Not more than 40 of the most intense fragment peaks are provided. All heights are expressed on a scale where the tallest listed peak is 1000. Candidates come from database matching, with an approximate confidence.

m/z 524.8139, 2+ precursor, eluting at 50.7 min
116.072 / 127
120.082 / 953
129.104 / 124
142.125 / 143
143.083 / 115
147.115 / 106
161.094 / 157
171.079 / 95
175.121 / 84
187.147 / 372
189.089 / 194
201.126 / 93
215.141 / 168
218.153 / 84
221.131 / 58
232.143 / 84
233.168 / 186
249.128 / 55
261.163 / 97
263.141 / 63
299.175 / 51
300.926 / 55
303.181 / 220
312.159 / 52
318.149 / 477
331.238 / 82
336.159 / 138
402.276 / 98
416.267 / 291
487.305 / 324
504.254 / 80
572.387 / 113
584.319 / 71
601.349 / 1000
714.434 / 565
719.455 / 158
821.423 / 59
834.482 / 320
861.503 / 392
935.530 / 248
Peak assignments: 147.115 -> y1, 218.153 -> y2, 331.238 -> y3, 402.276 -> y4, 572.387 -> y6, 719.455 -> y7, 834.482 -> y8, 935.530 -> y9, 215.141 -> b2, 129.104 -> y1-H2O, 201.126 -> y2-NH3, 312.159 -> b3-H2O, 187.147 -> a2, 120.082 -> immonium F
Interpretation: ITDFGIAIAK
Estimated confidence: confident, 99%
Mods: none; Calculated monoisotopic mass: 1047.5964 Da; Error: +16.0 ppm; Share of listed intensity explained: 36%; Backbone bonds with an ion: 8 of 9; Measured neutral mass: 1047.613 Da; Order not shown by the fragments: G5-I6
Probably co-isolated: STFLNAIAGR, charge 2, m/z 525.30; its peaks: 175.121 -> y1, 189.089 -> b2, 232.143 -> y2, 303.181 -> y3, 336.159 -> b3, 416.267 -> y4, 487.305 -> y5, 601.349 -> y6, 714.434 -> y7, 861.503 -> y8

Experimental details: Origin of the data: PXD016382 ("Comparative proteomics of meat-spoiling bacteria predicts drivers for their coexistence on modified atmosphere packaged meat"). Sample conditions: material: bacterial cells; medium: meat simulation medium; time: exponential growth phase. Digestion enzyme: trypsin. The peptide ions were fragmented by HCD; the mass spectrometer was Q Exactive HF-X.